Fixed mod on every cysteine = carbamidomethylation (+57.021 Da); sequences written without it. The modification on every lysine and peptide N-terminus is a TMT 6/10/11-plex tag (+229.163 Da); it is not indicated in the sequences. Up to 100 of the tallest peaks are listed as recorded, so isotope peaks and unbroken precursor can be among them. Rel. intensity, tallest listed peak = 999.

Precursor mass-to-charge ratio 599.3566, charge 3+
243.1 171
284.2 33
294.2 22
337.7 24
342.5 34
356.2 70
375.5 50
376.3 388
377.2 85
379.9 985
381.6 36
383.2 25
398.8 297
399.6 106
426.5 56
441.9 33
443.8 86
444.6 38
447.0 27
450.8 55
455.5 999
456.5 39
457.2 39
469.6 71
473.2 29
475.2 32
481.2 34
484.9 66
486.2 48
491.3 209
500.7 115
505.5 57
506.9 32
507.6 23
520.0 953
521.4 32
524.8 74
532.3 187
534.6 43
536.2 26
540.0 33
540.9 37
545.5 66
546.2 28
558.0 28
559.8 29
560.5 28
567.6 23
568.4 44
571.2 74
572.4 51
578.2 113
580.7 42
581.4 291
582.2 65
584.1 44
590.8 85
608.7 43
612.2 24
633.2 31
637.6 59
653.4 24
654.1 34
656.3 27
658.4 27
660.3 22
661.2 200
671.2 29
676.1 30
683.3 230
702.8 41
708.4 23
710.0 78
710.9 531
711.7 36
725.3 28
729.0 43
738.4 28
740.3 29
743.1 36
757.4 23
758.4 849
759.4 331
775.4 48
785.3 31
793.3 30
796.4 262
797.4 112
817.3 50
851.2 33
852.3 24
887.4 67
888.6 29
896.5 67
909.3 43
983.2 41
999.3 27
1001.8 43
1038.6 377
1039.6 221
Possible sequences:
* DPQILLEPEGVK (confidence 0.99)
Elemental formula: C76[13C]8H140N16[15N]2O24; Theoretical neutral mass: 1795.0497 Da; Precursor mass error: -1.0 ppm; Protein match: Fibroblast growth factor receptor substrate 2 (FRS2, Q8WU20); Neutral mass: 1795.048 Da
Ions assigned: 376.3 y1; 377.2 y1 iso1; 379.9 y5++; 398.8 b5++; 455.5 b6++; 475.2 y2; 500.7 y7++; 520.0 b7++; 532.3 y3; 661.2 y4 or b10++; 683.3 b4; 710.9 b11++; 758.4 y5; 759.4 y5 iso1; 796.4 b5; 797.4 b5 iso1; 887.4 y6; 888.6 y6 iso1; 1038.6 b7; 1039.6 b7 iso1

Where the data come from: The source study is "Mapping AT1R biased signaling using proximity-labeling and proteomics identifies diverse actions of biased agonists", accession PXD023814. This one is from Homo sapiens. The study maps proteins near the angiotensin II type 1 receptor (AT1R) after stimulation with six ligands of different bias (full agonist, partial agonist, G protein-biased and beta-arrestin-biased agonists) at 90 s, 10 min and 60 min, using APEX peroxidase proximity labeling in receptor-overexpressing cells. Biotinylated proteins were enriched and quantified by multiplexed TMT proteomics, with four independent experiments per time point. Sample conditions: material: cells (streptavidin-enriched proximity-labeled proteins); genotype: doxycycline-inducible AT1R-APEX overexpression; extract: biotin-streptavidin enrichment; method: TMT multiplexed labeling, Orbitrap. Proteins were digested with trypsin. Fragmentation method: CID. Fragment tolerance: 0.5 m/z.